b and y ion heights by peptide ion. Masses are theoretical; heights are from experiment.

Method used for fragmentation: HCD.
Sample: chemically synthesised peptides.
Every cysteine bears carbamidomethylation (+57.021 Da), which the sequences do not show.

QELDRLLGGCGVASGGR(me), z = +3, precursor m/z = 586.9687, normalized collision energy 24
231.127 <5> y5 2+
258.108 <9> b2
280.661 <3> y6 2+
303.178 <12> y3
309.172 <2> y7 2+
371.193 <2> b3
378.206 <2> b6 2+
389.187 <8> y8 2+
390.210 <34> y4
417.698 <4> y9 2+
434.748 <4> b7 2+
446.209 <6> y10 2+
461.247 <100> y5
463.259 <2> b8 2+
491.769 <3> b9 2+
502.751 <3> y11 2+
560.315 <11> y6
571.785 <5> b10 2+
600.296 <13> b11 2+
617.337 <29> y7
637.343 <6> y13 2+
649.830 <9> b12 2+
685.348 <4> b13 2+
694.857 <13> y14 2+
751.399 <45> y15 2+
755.405 <2> b6
777.367 <4> y8
815.920 <8> y16 2+
834.389 <3> y9
868.489 <5> b7
891.410 <14> y10
925.510 <2> b8
982.532 <3> b9
1199.584 <3> b11

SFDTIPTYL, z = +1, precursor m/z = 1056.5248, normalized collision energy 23
295.165 <4> y2
350.135 <1> b3
451.182 <9> b4
493.266 <100> y4
564.266 <10> b5
606.350 <2> y5
925.430 <4> b8

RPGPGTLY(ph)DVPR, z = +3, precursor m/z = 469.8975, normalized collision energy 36
175.119 <49> y1
254.161 <80> b2
272.172 <93> y2
311.183 <22> b3
371.240 <75> y3
408.235 <3> b4
421.694 <4> y6 2+
465.257 <40> b5
486.267 <59> y4
566.305 <45> b6
568.760 <2> b10 2+
679.389 <11> b7
729.297 <100> y5
842.381 <17> y6
1000.450 <2> y8

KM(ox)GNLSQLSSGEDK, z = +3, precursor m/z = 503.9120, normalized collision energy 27
147.113 <5> y1
262.140 <8> y2
268.122 <2> y5 2+
280.647 <2> b5 2+
311.638 <5> y6 2+
324.163 <4> b6 2+
368.180 <2> y7 2+
388.192 <8> b7 2+
391.182 <2> y3
432.209 <1> y8 2+
444.734 <5> b8 2+
447.202 <3> b4
448.204 <16> y4
475.725 <2> y9 2+
488.250 <6> b9 2+
535.236 <37> y5
560.286 <18> b5
622.268 <100> y6
647.318 <11> b6
735.352 <38> y7
775.377 <48> b7
863.411 <2> y8
888.461 <5> b8
950.443 <2> y9

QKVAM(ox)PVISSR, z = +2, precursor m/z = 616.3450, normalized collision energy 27
175.119 <3> y1
257.161 <7> b2
349.183 <14> y3
356.229 <31> b3
427.266 <3> b4
462.267 <7> y4
552.316 <17> y10 2+
574.302 <7> b5
658.388 <100> y6
805.424 <21> y7
876.461 <52> y8
975.529 <52> y9

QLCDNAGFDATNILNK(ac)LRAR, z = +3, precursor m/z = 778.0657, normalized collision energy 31
175.119 <6> y1
242.150 <10> b2
246.156 <3> y2
402.181 <4> b3
570.354 <3> y9 2+
620.878 <5> y10 2+
656.396 <48> y11 2+
713.910 <25> y12 2+
787.444 <25> y13 2+
815.955 <100> y14 2+
851.473 <47> y15 2+
908.495 <49> y16 2+
966.008 <41> y17 2+
1046.024 <78> y18 2+
1102.566 <6> y19 2+

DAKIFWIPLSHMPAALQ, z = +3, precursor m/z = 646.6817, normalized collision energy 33
147.076 <100> y1
187.071 <2> b2
260.160 <22> y2
315.166 <11> b3
331.198 <1> y3
381.203 <2> b6 2+
428.250 <22> b4
499.287 <5> y5
532.781 <2> y10 2+
575.319 <14> b5
654.859 <8> b11 2+
720.379 <9> b12 2+
761.398 <22> b6
804.424 <9> b14 2+
839.942 <9> b15 2+
854.419 <2> y8
874.482 <15> b7
896.484 <1> b16 2+
967.503 <1> y9
1064.556 <9> y10
1171.651 <2> b10
1308.710 <1> b11
1439.750 <1> b12

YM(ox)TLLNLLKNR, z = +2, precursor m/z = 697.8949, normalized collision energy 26
289.162 <20> y2
311.106 <60> b2
412.154 <40> b3
417.257 <40> y3
530.341 <20> y4
542.846 <40> y9 2+
616.363 <20> y10 2+
757.468 <60> y6
870.552 <80> y7
983.636 <20> y8
1084.684 <100> y9

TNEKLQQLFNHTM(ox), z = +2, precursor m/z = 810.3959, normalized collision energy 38
166.053 <52> y1
216.098 <100> b2
267.101 <36> y2
345.140 <45> b3
404.160 <43> y3
473.235 <11> b4
518.203 <18> y4
586.320 <41> b5
638.329 <6> y10 2+
665.271 <17> y5
714.378 <15> b6
778.355 <14> y6
842.437 <9> b7
906.414 <5> y7
955.521 <6> b8
1147.556 <9> y9
1216.632 <4> b10

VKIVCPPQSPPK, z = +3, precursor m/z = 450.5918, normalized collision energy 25
147.113 <8> y1
171.113 <2> y3 2+
214.629 <3> y4 2+
228.171 <15> b2
244.166 <13> y2
300.681 <22> b5 2+
327.184 <10> y6 2+
341.218 <37> y3
341.255 <10> b3
349.207 <14> b6 2+
375.711 <100> y7 2+
397.733 <3> b7 2+
428.250 <49> y4
440.323 <16> b4
455.726 <22> y8 2+
461.763 <5> b8 2+
505.279 <2> b9 2+
553.805 <1> b10 2+
556.309 <20> y5
561.802 <1> y10 2+
600.354 <50> b5
625.850 <17> y11 2+
653.362 <79> y6
697.407 <11> b6
750.414 <63> y7
794.459 <1> b7
910.445 <7> y8
922.518 <2> b8
1009.550 <2> b9

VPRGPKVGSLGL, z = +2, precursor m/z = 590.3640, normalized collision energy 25
132.102 <8> y1
189.123 <7> y2
302.207 <7> y3
353.230 <10> b3
439.764 <15> b9 2+
446.261 <10> y5
492.303 <6> y10 2+
496.306 <100> b10 2+
524.817 <49> b11 2+
540.830 <26> y11 2+
545.329 <5> y6
635.399 <15> b6
734.467 <21> b7
791.489 <11> b8
827.499 <6> y9
878.521 <8> b9

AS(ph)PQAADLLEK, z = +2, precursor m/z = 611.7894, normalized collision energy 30
147.113 <29> y1
239.043 <6> b2
276.155 <14> y2
389.239 <11> y3
492.772 <81> y9 2+
502.324 <17> y4
617.350 <20> y5
688.388 <53> y6
759.425 <100> y7
887.483 <67> y8
984.536 <11> y9

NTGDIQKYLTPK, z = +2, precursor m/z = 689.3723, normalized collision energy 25
147.113 <3> y1
216.098 <22> b2
244.166 <100> y2
273.119 <2> b3
345.213 <25> y3
388.146 <16> b4
458.297 <5> y4
495.803 <3> y8 2+
501.230 <6> b5
553.316 <3> y9 2+
567.793 <3> b10 2+
581.827 <34> y10 2+
621.361 <11> y5
629.289 <7> b6
632.351 <30> y11 2+
749.456 <10> y6
757.384 <4> b7
877.514 <16> y7
920.447 <4> b8
990.598 <10> y8
1033.531 <11> b9
1105.625 <4> y9
1134.579 <34> b10
1162.647 <18> y10

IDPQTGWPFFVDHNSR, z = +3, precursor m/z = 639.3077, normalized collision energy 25
229.118 <35> b2
257.130 <12> y4 2+
437.712 <6> y7 2+
513.253 <12> y4
559.773 <71> y9 2+
628.280 <18> y5
652.812 <12> y10 2+
681.323 <41> y11 2+
727.348 <12> y6
731.847 <94> y12 2+
795.876 <18> y13 2+
844.402 <100> y14 2+
874.417 <12> y7
901.916 <12> y15 2+
1118.538 <24> y9